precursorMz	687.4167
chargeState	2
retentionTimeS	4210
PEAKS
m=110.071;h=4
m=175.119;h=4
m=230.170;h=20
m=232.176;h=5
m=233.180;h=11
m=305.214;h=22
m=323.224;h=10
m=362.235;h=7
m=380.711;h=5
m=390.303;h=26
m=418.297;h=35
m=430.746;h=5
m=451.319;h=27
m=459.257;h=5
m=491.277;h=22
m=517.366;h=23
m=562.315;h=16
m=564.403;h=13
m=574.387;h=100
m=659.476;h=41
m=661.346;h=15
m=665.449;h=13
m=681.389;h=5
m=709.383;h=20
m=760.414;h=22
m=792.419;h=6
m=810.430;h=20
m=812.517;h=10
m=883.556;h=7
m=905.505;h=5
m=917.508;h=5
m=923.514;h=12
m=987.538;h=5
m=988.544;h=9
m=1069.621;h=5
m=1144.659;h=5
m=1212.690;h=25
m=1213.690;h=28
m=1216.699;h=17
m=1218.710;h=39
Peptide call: (+304.21)-GEAFTLK(+304.21)
Probability correct: 0.99
Next best: n/a
Modified residues: a TMTpro tag on the N-terminus and a TMTpro tag on K7; Calculated mass: 1372.8211 Da; Mass error: -1.7 ppm; Bonds covered: 6 of 6; Precursor neutral mass: 1372.819 Da
Peak assignments:
305.21 cleaved tag
362.24 b(1)
451.32 y(1)
491.28 b(2)
562.32 b(3)
564.40 y(2)
665.45 y(3)
681.39 a(4)
709.38 b(4)
792.42 b(5)-H2O
810.43 b(5)
812.52 y(4)
883.56 y(5)
905.51 b(6)-H2O
923.51 b(6)

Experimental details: Source organism: Homo sapiens. Enzymatic digestion was performed using trypsin. The spectra come from Orbitrap Exploris 480, and fragmentation was by HCD.